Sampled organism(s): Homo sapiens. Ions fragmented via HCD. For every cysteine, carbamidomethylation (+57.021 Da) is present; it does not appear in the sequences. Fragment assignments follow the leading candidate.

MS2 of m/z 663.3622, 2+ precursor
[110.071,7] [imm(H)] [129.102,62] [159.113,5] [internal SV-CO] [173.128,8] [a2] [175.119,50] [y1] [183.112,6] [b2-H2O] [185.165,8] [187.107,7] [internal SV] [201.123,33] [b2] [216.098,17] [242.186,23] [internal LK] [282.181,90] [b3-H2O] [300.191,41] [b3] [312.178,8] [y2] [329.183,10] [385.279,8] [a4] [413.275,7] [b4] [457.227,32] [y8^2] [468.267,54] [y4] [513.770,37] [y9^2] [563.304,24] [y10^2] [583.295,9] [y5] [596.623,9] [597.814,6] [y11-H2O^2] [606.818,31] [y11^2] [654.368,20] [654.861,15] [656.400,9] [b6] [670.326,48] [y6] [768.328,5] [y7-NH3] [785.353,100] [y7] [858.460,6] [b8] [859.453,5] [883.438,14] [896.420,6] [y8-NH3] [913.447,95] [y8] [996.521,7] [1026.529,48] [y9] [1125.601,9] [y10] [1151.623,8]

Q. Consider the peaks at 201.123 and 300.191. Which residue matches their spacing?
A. Taking the difference yields 99.068, in agreement with valine (V), residue mass 99.068.

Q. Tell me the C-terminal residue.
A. R (arginine).

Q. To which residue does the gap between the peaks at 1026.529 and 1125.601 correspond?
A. The two peaks differ by 99.072; this matches valine (V), residue mass 99.068.

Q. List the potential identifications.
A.
- LSVLKDSDGVHR, probability 99%

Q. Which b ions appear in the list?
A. b2, b3, b4, b6 and b8.

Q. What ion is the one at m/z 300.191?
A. The ion b3 gives the peak at m/z 300.191; it corresponds to the first 3 residues (LSV), charge 1+.

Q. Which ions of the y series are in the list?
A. y1, y2, y4, y5, y6, y7, y8, y9, y10 and y11.